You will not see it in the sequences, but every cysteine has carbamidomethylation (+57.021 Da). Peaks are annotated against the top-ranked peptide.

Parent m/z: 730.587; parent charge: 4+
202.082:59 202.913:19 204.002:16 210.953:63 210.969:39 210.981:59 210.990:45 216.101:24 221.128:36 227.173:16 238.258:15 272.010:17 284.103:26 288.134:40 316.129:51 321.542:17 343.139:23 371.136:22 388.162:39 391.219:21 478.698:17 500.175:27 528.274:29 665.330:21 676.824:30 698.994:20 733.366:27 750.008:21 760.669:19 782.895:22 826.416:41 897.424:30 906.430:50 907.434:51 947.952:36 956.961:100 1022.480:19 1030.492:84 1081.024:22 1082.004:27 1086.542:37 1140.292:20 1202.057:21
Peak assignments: y3 +TE[Methyl]K at 391.219, y4 +H at 528.274, y5 +H at 665.330, y9 at 1086.542, y11++ +HE at 676.824, y12++ +L at 733.366, y13++ +V at 782.895, y14++ +S at 826.416, y15++ +C at 906.430, y16++ +T at 956.961, y17++ +F at 1030.492, y18++ +T at 1081.024, y21++ +AGN at 1202.057, b2 +SN at 202.082, b3 +W at 388.162, y15-H2O++ at 897.424, y16-H2O++ at 947.952, b3-NH3 at 371.136, b4-NH3 at 500.175, internal-WE-CO at 288.134, internal-WE at 316.129
Shortlist:
  SNWEAGNTFTCSVLHEGLHNHHTE[Methyl]K [fairly confident]
Mods: methylation on E24 | Formula: C125H183N39O41S | Monoisotopic mass: 2918.3154 Da | Matched intensity: 57% | Cleavages seen: 15 of 24 | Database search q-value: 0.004

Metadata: The material is from Homo sapiens. For digestion, trypsin was used. Acquired on Q Exactive HF with HCD.